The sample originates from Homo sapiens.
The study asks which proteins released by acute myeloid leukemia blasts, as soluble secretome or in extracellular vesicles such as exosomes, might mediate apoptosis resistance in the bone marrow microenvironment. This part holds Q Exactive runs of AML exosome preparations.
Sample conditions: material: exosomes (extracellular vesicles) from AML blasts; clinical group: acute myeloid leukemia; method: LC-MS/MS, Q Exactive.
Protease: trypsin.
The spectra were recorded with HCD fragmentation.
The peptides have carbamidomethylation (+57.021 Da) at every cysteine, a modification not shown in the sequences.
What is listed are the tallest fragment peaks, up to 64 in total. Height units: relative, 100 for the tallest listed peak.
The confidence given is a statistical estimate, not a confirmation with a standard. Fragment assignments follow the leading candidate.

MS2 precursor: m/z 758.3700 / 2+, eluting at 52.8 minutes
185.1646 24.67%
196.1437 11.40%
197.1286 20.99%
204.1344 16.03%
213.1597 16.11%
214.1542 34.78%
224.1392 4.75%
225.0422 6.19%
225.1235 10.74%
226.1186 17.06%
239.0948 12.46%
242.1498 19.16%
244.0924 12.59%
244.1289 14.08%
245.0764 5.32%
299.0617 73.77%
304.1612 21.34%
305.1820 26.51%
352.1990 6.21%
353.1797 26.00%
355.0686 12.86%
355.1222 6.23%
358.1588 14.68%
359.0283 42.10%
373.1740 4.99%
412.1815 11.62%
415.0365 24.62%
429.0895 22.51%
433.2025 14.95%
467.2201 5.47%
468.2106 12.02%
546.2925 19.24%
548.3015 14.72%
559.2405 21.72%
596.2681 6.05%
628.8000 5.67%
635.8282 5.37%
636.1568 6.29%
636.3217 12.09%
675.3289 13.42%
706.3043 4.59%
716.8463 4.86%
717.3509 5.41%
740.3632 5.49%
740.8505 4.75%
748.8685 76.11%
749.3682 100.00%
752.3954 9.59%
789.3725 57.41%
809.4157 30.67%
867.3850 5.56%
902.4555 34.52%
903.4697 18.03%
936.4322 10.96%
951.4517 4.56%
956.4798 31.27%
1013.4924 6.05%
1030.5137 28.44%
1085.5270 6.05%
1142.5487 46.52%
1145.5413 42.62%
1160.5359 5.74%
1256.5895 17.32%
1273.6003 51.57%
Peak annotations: 304.1612 -> y2; 433.2025 -> y3; 546.2925 -> y4; 675.3289 -> y5; 789.3725 -> y6; 902.4555 -> y7; 1030.5137 -> y8; 1145.5413 -> y9; 1273.6003 -> y10; 242.1498 -> b2; 1013.4924 -> y8-NH3; 224.1392 -> b2-H2O; 225.1235 -> b2-NH3; 352.1990 -> b3-H2O; 353.1797 -> b3-NH3; 467.2201 -> b4-H2O; 468.2106 -> b4-NH3; 596.2681 -> b5-NH3; 951.4517 -> b8-H2O; 214.1542 -> a2; 748.8685 -> prec-H2O++; 749.3682 -> prec-NH3++; 244.0924 -> QD internal
Match: QIQDQLNELEER as its M+1 isotope (90%)
Modified residues: none; Explained intensity: 48%; Protein match: RNA polymerase-associated protein RTF1 homolog (RTF1, Q92541); Protein's organism: Homo sapiens; Order not shown by the fragments: Q1-I2, E11-R12